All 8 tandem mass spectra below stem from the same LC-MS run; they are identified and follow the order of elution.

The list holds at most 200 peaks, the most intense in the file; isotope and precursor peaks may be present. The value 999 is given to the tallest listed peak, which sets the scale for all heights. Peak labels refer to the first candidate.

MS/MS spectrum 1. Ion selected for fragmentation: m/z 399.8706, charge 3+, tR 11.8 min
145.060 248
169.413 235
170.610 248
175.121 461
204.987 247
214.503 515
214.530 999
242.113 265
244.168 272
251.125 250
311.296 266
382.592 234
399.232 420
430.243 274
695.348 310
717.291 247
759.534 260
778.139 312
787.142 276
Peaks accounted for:
- b2, 145.06
- y1, 175.12
- y4, 430.24
- y7, 695.35
Candidates:
#1 SGASTVGAHPSAR (prob. 90%)
Precursor mass error: +0.1 ppm; Backbone bonds with an ion: 4 of 12; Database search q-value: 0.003; Organism: Mycobacterium tuberculosis; Order not shown by the fragments: S1-G2, A3-V6, G7-H9, P10-A12

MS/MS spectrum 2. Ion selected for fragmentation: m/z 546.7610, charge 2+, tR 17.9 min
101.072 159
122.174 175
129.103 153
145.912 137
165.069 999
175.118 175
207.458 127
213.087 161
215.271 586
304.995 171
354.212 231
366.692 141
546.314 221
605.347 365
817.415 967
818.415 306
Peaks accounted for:
- imm Q, 101.07
- y1, 175.12
- y3-NH3, 354.21
- y5, 605.35
- y7, 817.42
- y7 M+1, 818.42
Candidates:
#1 M[Oxidation]QPDAYPVR (prob. 90%)
Precursor mass error: +0.4 ppm; Backbone bonds with an ion: 3 of 8; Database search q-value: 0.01; Order not shown by the fragments: M1-Q2, P3-D4, A5-V8

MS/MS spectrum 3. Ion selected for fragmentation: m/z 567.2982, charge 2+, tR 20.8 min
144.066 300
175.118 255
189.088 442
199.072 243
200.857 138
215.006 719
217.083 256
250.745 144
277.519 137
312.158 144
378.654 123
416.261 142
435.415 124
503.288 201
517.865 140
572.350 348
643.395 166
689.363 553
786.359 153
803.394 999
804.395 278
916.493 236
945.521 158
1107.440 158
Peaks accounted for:
- y1, 175.12
- b2, 189.09
- y4, 416.26
- y6, 572.35
- y7, 643.40
- y10, 945.52
Candidates:
#1 STSNTAGVLAGR (prob. 90%)
Precursor mass error: -1.6 ppm; Backbone bonds with an ion: 5 of 11; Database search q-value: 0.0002; Organism: Mycobacterium tuberculosis; Order not shown by the fragments: S1-T2, S3-T5, G7-V8, L9-G11

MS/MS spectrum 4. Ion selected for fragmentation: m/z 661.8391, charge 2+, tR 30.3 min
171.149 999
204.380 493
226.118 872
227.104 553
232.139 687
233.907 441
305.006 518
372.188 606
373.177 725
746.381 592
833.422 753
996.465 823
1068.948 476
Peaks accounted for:
- a2, 171.15
- y2, 232.14
- y8, 746.38
- y9, 833.42
- y10, 996.47
Candidates:
#1 VVQYSAASGLDGR (prob. 90%)
Precursor mass error: +0.8 ppm; Backbone bonds with an ion: 4 of 12; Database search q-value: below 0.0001; Order not shown by the fragments: V1-Q3, A6-D11, G12-R13

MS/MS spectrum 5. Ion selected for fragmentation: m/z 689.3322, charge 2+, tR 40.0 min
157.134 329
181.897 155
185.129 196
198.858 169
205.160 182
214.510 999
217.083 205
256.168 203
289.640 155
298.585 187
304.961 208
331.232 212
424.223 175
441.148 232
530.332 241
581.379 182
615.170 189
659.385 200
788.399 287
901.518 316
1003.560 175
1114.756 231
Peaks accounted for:
- a2, 217.08
- y3, 331.23
- y5, 530.33
- y6, 659.39
- y7, 788.40
Candidates:
#1 EDMTLEEAQIAK (prob. 90%)
Precursor mass error: +0.4 ppm; Backbone bonds with an ion: 4 of 11; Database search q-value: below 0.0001; Organism: Mycobacterium tuberculosis; Order not shown by the fragments: E1-L5, A8-Q9, I10-K12

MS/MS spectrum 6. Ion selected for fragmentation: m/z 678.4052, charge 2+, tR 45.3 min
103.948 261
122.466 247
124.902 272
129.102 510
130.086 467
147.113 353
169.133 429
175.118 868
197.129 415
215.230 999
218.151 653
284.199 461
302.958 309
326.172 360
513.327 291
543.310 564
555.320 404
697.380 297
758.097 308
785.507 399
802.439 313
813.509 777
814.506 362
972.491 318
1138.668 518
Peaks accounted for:
- y1-H2O, 129.10
- y1-NH3, 130.09
- y1, 147.11
- y2, 218.15
- internal PVE, 326.17
- y5, 543.31
- a7, 785.51
- b7, 813.51
- b7 M+1, 814.51
- b10, 1138.67
Candidates:
#1 LRVPFTVPVEAK (prob. 90%)
Precursor mass error: -1.0 ppm; Backbone bonds with an ion: 3 of 11; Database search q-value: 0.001; Order not shown by the fragments: L1-V7, P8-E10

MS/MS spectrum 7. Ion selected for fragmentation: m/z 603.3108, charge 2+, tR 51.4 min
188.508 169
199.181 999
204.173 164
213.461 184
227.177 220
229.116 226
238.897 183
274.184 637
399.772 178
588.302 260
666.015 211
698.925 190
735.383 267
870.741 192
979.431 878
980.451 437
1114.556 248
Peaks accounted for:
- a2, 199.18
- b2, 227.18
- internal LD, 229.12
- y2, 274.18
- y5, 588.30
- y6, 735.38
- y8, 979.43
Candidates:
#1 LLDEFAQDVR (prob. 90%)
Precursor mass error: -1.5 ppm; Backbone bonds with an ion: 4 of 9; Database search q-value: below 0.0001; Order not shown by the fragments: D3-E4, A6-D8, V9-R10

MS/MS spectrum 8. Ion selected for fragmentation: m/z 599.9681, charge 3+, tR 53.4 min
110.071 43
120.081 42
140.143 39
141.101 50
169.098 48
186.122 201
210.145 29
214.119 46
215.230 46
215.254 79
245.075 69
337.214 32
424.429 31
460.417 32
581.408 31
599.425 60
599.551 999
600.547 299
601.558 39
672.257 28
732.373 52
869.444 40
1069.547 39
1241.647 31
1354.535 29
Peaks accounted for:
- imm H, 110.07
- a2, 186.12
- b2, 214.12
- internal DE, 245.08
- y7, 732.37
- y8, 869.44
- y10, 1069.55
- y12, 1241.65
Candidates:
#1 NVDEVTASLHNMVAAAR (prob. 90%)
Precursor mass error: -0.8 ppm; Backbone bonds with an ion: 5 of 16; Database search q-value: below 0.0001; Organism: Mycobacterium tuberculosis; Order not shown by the fragments: N1-V2, D3-V5, T6-A7, S8-L9, N11-R17

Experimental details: This one is from Mycobacterium tuberculosis. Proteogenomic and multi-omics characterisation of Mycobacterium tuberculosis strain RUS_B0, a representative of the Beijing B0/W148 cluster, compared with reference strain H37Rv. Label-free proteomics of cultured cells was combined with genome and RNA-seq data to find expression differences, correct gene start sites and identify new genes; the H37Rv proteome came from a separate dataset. enzyme=trypsin. The instrument was Q Exactive.